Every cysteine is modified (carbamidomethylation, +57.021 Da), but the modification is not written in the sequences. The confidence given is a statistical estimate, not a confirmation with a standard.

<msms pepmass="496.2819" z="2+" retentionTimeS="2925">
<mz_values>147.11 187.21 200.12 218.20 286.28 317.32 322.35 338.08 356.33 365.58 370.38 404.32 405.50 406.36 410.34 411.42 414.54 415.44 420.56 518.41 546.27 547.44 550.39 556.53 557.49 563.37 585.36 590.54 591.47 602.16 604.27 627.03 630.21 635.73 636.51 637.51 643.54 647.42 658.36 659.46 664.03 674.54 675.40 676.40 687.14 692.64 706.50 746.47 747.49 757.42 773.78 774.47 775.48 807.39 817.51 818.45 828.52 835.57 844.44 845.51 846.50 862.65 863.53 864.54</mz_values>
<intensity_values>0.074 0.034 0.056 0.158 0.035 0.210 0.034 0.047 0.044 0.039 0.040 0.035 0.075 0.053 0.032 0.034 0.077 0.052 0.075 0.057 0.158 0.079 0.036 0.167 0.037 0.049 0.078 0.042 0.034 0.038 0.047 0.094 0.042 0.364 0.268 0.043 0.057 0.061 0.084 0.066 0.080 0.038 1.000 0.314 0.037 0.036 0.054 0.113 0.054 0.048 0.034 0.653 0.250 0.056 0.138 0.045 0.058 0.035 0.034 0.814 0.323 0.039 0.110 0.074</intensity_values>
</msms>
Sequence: REFIEVAK (98%)
PTMs: none
Molecular formula: C45H74N12O13
Monoisotopic mass: 990.5498 Da
Intensity explained: 61%
Bond coverage: 6 of 7
Source protein: imidazole glycerol-phosphate synthase (hisF, Q6MME3)
Taxon: Bdellovibrio bacteriovorus
Residues whose order the peaks leave open: F3-I4
Matched peaks:
  675.40 b5
  845.51 b7
  774.47 b6
  846.50 b7 M+1
  676.40 b5 M+1
  775.48 b6 M+1
  317.32 y3
  218.20 y2
  546.27 b4
  817.51 y7-H2O or a7
  746.47 a6
  658.36 b5-NH3
  147.11 y1
  647.42 a5
  828.52 b7-NH3
  706.50 y6
  757.42 b6-NH3
  835.57 y7
  286.28 b2

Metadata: Experimental condition: organism: Bdellovibrio bacteriovorus; material: cells; extract: sucrose gradient top fraction (soluble cytosolic proteins); method: LTQ Orbitrap Velos, CID, 120 min stepped gradient. Enzymatic digestion was performed using trypsin. The experiment used CID for fragmentation. Expect fragment mass errors of up to 0.5 m/z.